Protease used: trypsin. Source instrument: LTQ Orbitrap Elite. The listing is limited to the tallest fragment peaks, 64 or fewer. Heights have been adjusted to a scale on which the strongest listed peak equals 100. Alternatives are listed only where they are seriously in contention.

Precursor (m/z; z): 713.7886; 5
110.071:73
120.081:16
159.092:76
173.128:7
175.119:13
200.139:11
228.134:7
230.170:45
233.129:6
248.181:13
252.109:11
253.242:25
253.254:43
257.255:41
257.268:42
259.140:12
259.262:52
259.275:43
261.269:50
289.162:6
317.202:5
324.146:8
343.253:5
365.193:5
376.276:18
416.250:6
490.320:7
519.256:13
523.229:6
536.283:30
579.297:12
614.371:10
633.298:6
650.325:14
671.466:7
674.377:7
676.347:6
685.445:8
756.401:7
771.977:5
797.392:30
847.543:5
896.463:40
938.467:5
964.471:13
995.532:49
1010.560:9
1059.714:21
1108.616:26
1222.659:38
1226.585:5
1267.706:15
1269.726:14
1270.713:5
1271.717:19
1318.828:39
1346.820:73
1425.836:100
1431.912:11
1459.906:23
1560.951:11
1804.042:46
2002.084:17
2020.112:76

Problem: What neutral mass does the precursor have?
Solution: Multiplying (m/z − 1.00728) by 5 gives a neutral mass of 3563.907 Da.

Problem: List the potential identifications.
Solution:
1) (tmt)-K(tmt)K(tmt)DTGEITQDTDWHNIVVFNPYTR | 0.99

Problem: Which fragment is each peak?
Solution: 175.119 -> y1 | 536.283 -> y4 | 650.325 -> y5 | 797.392 -> y6 | 896.463 -> y7 | 995.532 -> y8 | 1108.616 -> y9 | 1222.659 -> y10 | 1059.714 -> b3 | 1346.820 -> b6 | 1459.906 -> b7 | 1560.951 -> b8 | 1804.042 -> b10 | 2020.112 -> b12 | 1010.560 -> b12(2+) | 259.140 -> y2-NH3 | 519.256 -> y4-NH3 | 633.298 -> y5-NH3 | 771.977 -> b8-H2O(2+) | 1318.828 -> a6 | 1431.912 -> a7 | 200.139 -> int. NI-CO | 228.134 -> int. NI | 252.109 -> int. HN | 324.146 -> int. WH | 365.193 -> int. HNI | 110.071 -> H immonium | 120.081 -> F immonium | 159.092 -> W immonium | 230.170 -> tag ion

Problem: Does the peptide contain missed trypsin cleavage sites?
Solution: n = 2; after K1 and K2.

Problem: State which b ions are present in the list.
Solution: b3, b6, b7, b8, b10 and b12.

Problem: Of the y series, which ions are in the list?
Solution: y1, y4, y5, y6, y7, y8, y9 and y10.

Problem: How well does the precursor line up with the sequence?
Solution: Calc. m/z 713.7869, error +2.4 ppm.